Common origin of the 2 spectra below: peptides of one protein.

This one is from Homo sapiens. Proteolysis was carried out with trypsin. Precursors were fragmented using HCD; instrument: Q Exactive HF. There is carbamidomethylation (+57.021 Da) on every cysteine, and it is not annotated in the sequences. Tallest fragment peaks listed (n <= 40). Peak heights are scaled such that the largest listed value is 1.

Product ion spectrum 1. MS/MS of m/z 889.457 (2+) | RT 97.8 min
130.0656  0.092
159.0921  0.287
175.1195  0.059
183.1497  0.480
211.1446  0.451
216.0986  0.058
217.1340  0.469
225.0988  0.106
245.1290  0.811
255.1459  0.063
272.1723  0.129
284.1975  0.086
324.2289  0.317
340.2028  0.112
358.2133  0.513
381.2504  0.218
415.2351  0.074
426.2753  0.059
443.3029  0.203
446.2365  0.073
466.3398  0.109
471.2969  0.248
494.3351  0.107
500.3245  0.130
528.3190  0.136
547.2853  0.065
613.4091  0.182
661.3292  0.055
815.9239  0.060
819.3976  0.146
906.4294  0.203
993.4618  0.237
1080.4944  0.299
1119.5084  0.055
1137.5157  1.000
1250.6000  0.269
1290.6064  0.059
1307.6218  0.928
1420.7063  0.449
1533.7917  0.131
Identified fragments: 1137.52: y(12), 1307.62: y(14), 245.13: b(2), 358.21: b(3), 183.15: internal PI-CO, 217.13: a(2), 211.14: internal PI, 1420.71: y(15), 324.23: internal PIL, 1080.49: y(11), 1250.60: y(13), 471.30: b(4), 993.46: y(10), 381.25: internal PILG, 906.43: y(9), 443.30: a(4), 819.40: y(8), 528.32: b(5), 1533.79: y(16), 500.32: a(5), 272.17: y(2), 340.20: b(3)-H2O, 494.34: internal PILGL, 284.20: internal ILG, 446.24: y(4), 547.29: y(5), 255.15: y(2)-NH3, 815.92: y(17)^2, 175.12: y(1), 1290.61: y(14)-NH3, 216.10: internal TN, 1119.51: y(12)-H2O, 661.33: y(6)
Suggested sequence: FPILGLGSSSGTNTSSPR 0.99

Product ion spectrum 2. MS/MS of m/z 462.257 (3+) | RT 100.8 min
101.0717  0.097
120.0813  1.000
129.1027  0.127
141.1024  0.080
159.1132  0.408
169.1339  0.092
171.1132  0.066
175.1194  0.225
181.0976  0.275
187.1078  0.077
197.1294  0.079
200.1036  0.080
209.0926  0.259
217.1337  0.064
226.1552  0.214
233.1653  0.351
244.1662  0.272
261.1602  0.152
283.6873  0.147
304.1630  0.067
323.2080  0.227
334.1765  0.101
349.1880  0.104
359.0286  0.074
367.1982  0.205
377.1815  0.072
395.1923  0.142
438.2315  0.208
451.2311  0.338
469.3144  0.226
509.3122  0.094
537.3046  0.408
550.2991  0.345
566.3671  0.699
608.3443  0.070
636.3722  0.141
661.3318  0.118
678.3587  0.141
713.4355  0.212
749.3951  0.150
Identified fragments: 120.08: imm F, 537.30: b(6), 550.30: y(4), 451.23: y(3), 175.12: y(1), 367.20: internal PPTA, 749.40: y(6), 636.37: b(7), 678.36: y(5), 661.33: y(5)-NH3, 101.07: imm Q, 509.31: a(6), 169.13: a(2), 197.13: b(2), 304.16: y(2)
Suggested sequence: VPPTAAVAQVFER 0.99

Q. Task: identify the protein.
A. AT-rich interactive domain-containing protein 3B (ARID3B, Q8IVW6).

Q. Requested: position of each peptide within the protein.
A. VPPTAAVAQVFER (72-84), FPILGLGSSSGTNTSSPR (362-379).

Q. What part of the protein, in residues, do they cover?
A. Coverage by residue: 31 of 561 (6%).